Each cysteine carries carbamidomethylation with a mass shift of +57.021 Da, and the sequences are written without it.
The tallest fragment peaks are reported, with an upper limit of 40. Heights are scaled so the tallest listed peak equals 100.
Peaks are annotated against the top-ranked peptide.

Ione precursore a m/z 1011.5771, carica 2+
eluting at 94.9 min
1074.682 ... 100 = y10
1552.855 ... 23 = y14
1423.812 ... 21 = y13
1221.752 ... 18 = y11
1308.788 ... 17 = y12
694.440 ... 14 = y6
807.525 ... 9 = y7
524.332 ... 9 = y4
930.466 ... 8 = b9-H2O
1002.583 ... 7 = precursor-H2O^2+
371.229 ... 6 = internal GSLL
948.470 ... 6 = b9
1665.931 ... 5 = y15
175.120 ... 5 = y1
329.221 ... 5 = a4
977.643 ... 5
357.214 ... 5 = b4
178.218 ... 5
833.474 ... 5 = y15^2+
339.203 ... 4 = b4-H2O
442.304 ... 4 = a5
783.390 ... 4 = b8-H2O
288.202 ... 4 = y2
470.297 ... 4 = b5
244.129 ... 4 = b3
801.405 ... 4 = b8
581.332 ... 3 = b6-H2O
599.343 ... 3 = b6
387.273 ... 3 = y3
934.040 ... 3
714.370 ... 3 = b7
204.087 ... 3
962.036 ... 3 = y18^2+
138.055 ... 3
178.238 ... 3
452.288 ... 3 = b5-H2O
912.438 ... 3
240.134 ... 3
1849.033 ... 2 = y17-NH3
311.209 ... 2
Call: VGSLLEDSFPGLLGLHVLR
Posterior probability: 0.99
Theoretical neutral mass: 2021.1310 Da
Precursor error: +4.3 ppm
Share of listed intensity explained: 92%
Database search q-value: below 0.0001
Neutral mass: 2021.140 Da

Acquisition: Protease used: trypsin. How were the spectra acquired? On Orbitrap Fusion Lumos, using HCD.